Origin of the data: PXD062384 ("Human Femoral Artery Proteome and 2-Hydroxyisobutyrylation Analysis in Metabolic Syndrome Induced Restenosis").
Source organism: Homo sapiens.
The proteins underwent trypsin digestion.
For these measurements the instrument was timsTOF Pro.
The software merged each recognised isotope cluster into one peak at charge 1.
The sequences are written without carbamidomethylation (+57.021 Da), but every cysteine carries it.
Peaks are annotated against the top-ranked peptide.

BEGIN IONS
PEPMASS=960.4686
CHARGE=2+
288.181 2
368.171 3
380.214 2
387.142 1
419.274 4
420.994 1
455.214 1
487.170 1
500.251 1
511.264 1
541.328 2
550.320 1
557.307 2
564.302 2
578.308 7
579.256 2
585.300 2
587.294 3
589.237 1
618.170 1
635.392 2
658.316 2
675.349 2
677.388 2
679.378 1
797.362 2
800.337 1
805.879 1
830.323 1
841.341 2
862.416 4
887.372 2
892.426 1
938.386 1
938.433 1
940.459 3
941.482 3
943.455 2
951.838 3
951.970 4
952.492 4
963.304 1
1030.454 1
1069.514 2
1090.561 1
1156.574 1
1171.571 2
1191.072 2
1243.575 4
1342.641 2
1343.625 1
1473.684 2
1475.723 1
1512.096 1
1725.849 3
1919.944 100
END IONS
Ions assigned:
675.349 y6
940.459 y8
1069.514 y9
1243.575 y11
1342.641 y12
1473.684 y13
805.879 y14²⁺
862.416 y15²⁺
578.308 b5
677.388 b6
500.251 y4-NH3
658.316 y6-NH3
797.362 y14-NH3²⁺
1090.561 b10-H2O
550.320 a5
951.970 precursor-NH3²⁺
1919.944 precursor
Matches: {"PVLHMVSSEQHSADLNR": "confident"}
Modifications: none
Calculated mass: 1918.9319 Da
Cleavages seen: 8 of 16
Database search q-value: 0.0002
Protein: Tyrosine-protein phosphatase non-receptor type 12 (PTPN12, Q05209)
Stretches of unproven order: P1-V2, Q10-H11, S12-R17